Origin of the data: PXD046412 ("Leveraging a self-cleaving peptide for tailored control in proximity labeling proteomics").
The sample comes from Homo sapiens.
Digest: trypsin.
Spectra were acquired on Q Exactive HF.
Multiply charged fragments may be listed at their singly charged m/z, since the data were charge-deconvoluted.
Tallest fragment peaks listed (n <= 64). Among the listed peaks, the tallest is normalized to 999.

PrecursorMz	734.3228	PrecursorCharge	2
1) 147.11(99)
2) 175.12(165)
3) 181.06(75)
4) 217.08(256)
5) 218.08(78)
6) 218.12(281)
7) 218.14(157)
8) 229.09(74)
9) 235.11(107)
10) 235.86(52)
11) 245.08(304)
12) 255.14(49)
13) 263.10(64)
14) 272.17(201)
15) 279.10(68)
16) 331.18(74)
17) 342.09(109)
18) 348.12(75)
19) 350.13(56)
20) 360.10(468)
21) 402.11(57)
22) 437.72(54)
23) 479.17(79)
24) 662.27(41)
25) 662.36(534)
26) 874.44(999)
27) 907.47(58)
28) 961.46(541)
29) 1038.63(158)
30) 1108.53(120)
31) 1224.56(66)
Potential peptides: {"DEDFSPDGGYIPR": 0.99}
Molecular formula: C64H90N16O24
Intensity explained: 74%
Bond coverage: 7 of 12
Observed mass: 1466.631 Da
Order taken from the database: D1-E2, P6-D7, G8-I11
Interpreted peaks:
1) 147.11(99) = unassigned
2) 175.12(165) = y1
3) 181.06(75) = unassigned
4) 217.08(256) = a2
5) 218.08(78) = unassigned
6) 218.12(281) = unassigned
7) 218.14(157) = unassigned
8) 229.09(74) = unassigned
9) 235.11(107) = internal FS
10) 235.86(52) = unassigned
11) 245.08(304) = b2
12) 255.14(49) = y2-NH3
13) 263.10(64) = internal DF
14) 272.17(201) = y2
15) 279.10(68) = unassigned
16) 331.18(74) = unassigned
17) 342.09(109) = b3-H2O
18) 348.12(75) = unassigned
19) 350.13(56) = internal DFS
20) 360.10(468) = b3
21) 402.11(57) = unassigned
22) 437.72(54) = y8++
23) 479.17(79) = internal EDFS
24) 662.27(41) = unassigned
25) 662.36(534) = y6
26) 874.44(999) = y8
27) 907.47(58) = unassigned
28) 961.46(541) = y9
29) 1038.63(158) = unassigned
30) 1108.53(120) = y10
31) 1224.56(66) = unassigned